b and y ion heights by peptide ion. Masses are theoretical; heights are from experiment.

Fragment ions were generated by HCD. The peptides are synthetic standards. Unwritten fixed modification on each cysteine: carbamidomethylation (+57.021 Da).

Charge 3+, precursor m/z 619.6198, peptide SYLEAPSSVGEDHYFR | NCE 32
175.119; 7 (y1)
251.103; 62 (b2)
322.187; 7 (y2)
364.187; 12 (b3)
462.204; 5 (y7++)
485.251; 8 (y3)
493.229; 4 (b4)
511.738; 4 (y8++)
555.254; 12 (y9++)
564.266; 1 (b5)
598.770; 14 (y10++)
622.310; 23 (y4)
647.297; 100 (y11++)
682.815; 34 (y12++)
737.337; 10 (y5)
747.336; 6 (y13++)
748.351; 2 (b7)
803.878; 6 (y14++)
866.379; 8 (y6)
923.401; 48 (y7)
1022.469; 13 (y8)
1109.501; 15 (y9)
1196.533; 16 (y10)
1293.586; 10 (y11)
1364.623; 2 (y12)

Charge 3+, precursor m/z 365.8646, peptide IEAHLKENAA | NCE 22
161.092; 5 (y2)
226.119; 3 (b4++)
243.134; 8 (b2)
391.711; 16 (y7++)
411.229; 1 (b7++)
427.230; 29 (y8++)
451.230; 8 (b4)
468.251; 8 (b8++)
491.751; 100 (y9++)
503.769; 15 (b9++)
532.273; 6 (y5)
564.314; 3 (b5)
645.357; 9 (y6)
782.416; 2 (y7)
821.452; 2 (b7)

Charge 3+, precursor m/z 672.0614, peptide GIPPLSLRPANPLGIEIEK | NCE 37
147.113; 49 (y1)
171.113; 19 (b2)
268.166; 8 (b3)
276.155; 41 (y2)
389.239; 29 (y3)
449.766; 11 (y8++)
501.808; 1 (b10++)
518.282; 21 (y4)
558.830; 34 (b11++)
607.356; 58 (b12++)
631.366; 7 (y5)
663.898; 33 (b13++)
668.883; 3 (y12++)
688.388; 37 (y6)
725.425; 7 (y13++)
768.941; 67 (y14++)
801.472; 9 (y7)
825.483; 49 (y15++)
874.009; 100 (y16++)
898.524; 15 (y8)
922.536; 15 (y17++)
1012.567; 2 (y9)
1116.652; 14 (b11)
1180.657; 7 (y11)
1213.705; 9 (b12)
1326.789; 3 (b13)
1536.874; 1 (y14)

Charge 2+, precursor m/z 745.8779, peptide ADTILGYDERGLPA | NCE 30
187.071; 2 (b2)
187.108; 100 (y2)
288.119; 23 (b3)
401.203; 12 (b4)
513.314; 2 (y5)
514.287; 3 (b5)
571.309; 2 (b6)
642.357; 11 (y6)
757.384; 7 (y7)
920.447; 9 (y8)
977.469; 49 (y9)
1090.553; 30 (y10)
1191.564; 3 (b11)
1203.637; 4 (y11)
1304.684; 26 (y12)

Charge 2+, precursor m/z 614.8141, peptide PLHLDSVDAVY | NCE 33
182.081; 49 (y1)
281.150; 12 (y2)
332.177; 3 (b6++)
348.203; 12 (b3)
381.711; 3 (b7++)
439.224; 60 (b8++)
461.287; 9 (b4)
474.743; 12 (b9++)
576.314; 13 (b5)
663.346; 17 (b6)
762.414; 12 (b7)
877.441; 61 (b8)
948.479; 100 (b9)
1047.547; 12 (b10)

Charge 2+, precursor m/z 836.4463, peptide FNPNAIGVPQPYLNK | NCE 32
147.113; 5 (y1)
261.156; 19 (y2)
262.119; 18 (b2)
374.240; 10 (y3)
473.214; 3 (b4)
537.303; 4 (y4)
544.251; 13 (b5)
634.356; 97 (y5)
657.336; 3 (b6)
705.891; 8 (y13++)
714.357; 7 (b7)
762.414; 2 (y6)
813.425; 4 (b8)
859.467; 100 (y7)
958.536; 10 (y8)
1015.557; 44 (y9)
1038.537; 1 (b10)
1128.641; 19 (y10)
1199.678; 9 (y11)
1313.721; 3 (y12)
1410.774; 4 (y13)
1411.737; 5 (b13)

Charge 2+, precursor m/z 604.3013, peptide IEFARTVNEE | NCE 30
148.060; 39 (y1)
243.134; 66 (b2)
277.103; 6 (y2)
390.202; 4 (b3)
391.146; 9 (y3)
409.704; 2 (y7++)
466.253; 4 (b8++)
530.775; 6 (b9++)
617.341; 7 (b5)
718.388; 7 (b6)
747.363; 11 (y6)
817.457; 23 (b7)
818.400; 40 (y7)
931.500; 34 (b8)
965.469; 100 (y8)
1060.542; 18 (b9)
1094.511; 21 (y9)

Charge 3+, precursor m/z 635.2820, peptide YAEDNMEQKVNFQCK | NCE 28
147.113; 21 (y1)
235.108; 40 (b2)
307.143; 9 (y2)
462.242; 5 (y7++)
479.177; 4 (b4)
582.270; 20 (y4)
696.313; 19 (y5)
713.334; 19 (y11++)
770.848; 25 (y12++)
795.382; 17 (y6)
835.369; 100 (y13++)
870.888; 85 (y14++)
923.477; 8 (y7)
1051.535; 6 (y8)

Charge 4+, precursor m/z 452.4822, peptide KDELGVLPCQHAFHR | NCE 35
175.119; 29 (y1)
244.129; 11 (b2)
265.645; 1 (y4++)
312.178; 12 (y2)
334.175; 6 (y5++)
351.500; 19 (y8+++)
373.172; 8 (b3)
389.194; 5 (y9+++)
398.204; 2 (y6++)
459.246; 17 (y3)
478.219; 32 (y7++)
486.256; 5 (b4)
526.746; 100 (y8++)
530.283; 24 (y4)
543.277; 22 (b5)
583.288; 5 (y9++)
642.346; 44 (b6)
667.342; 22 (y5)
755.430; 1 (b7)
795.401; 15 (y6)
955.432; 8 (y7)

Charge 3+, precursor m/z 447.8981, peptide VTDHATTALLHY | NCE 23
182.081; 3 (y1)
201.123; 6 (b2)
262.627; 2 (b5++)
273.158; 4 (y4++)
308.676; 3 (y5++)
313.151; 3 (b6++)
319.140; 11 (y2)
359.200; 3 (y6++)
363.674; 2 (b7++)
399.193; 2 (b8++)
432.224; 13 (y3)
453.209; 2 (b4)
513.772; 8 (y9++)
524.246; 3 (b5)
545.308; 19 (y4)
571.285; 23 (y10++)
580.807; 1 (b11++)
616.345; 17 (y5)
621.809; 100 (y11++)
625.294; 6 (b6)
717.393; 9 (y6)
726.342; 5 (b7)
797.379; 6 (b8)
818.441; 5 (y7)
889.478; 4 (y8)
910.463; 1 (b9)

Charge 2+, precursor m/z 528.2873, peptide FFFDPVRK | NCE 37
250.171; 4 (y4++)
295.144; 14 (b2)
303.214; 2 (y2)
381.219; 2 (y6++)
402.282; 1 (y3)
454.753; 2 (y7++)
499.335; 100 (y4)
614.362; 15 (y5)
761.430; 33 (y6)
908.499; 8 (y7)